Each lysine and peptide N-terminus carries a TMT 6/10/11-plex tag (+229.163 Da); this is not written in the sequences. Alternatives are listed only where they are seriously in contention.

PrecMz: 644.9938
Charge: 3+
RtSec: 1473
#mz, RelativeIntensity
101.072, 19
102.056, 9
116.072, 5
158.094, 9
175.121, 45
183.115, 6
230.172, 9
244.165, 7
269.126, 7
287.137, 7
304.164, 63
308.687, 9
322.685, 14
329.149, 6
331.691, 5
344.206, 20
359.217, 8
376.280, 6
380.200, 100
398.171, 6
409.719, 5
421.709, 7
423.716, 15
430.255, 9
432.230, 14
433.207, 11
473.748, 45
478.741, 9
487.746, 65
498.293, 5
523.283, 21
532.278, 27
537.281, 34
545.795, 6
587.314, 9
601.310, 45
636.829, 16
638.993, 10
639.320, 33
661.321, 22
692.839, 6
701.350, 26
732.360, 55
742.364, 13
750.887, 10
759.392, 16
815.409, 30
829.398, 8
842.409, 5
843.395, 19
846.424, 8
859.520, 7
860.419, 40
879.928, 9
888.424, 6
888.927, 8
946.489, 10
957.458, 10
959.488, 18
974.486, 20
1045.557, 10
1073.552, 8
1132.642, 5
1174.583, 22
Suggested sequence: REEDSQVQAEVEER
P(correct): 0.99
Formula: C75[13C]4H130N23[15N]O32 | Theoretical neutral mass: 1931.9388 Da | Precursor error: +10.8 ppm | Share of listed intensity explained: 81% | Backbone bonds with an ion: 11 of 13 | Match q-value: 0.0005 | Stretches of unproven order: R1-E3
Peak identities:
- y1, 175.121
- y2, 304.164
- y3, 433.207
- y4, 532.278
- y5, 661.321
- y6, 732.360
- y7, 860.419
- y8, 959.488
- y10, 1174.583
- b3 2+, 322.685
- b4, 759.392
- b4 2+, 380.200
- b5, 846.424
- b5 2+, 423.716
- b6, 974.486
- b6 2+, 487.746
- b7, 1073.552
- b7 2+, 537.281
- b8 2+, 601.310
- b9 2+, 636.829
- b10 2+, 701.350
- b11 2+, 750.887
- b12 2+, 815.409
- b13 2+, 879.928
- y1-NH3, 158.094
- y2-NH3, 287.137
- y7-H2O, 842.409
- y7-NH3, 843.395
- y7-H2O 2+, 421.709
- b2-NH3, 498.293
- b4-NH3, 742.364
- b5-NH3, 829.398
- b6-NH3, 957.458
- b6-H2O 2+, 478.741
- b10-NH3 2+, 692.839
- a6, 946.489
- a7, 1045.557
- p-H2O 3+, 638.993
- p-NH3 3+, 639.320
- internal-QAE, 329.149
- Imm-Q, 101.072
- Imm-E, 102.056
- cleaved tag, 230.172

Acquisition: Protein digestion was performed with trypsin. Fragmentation | HCD.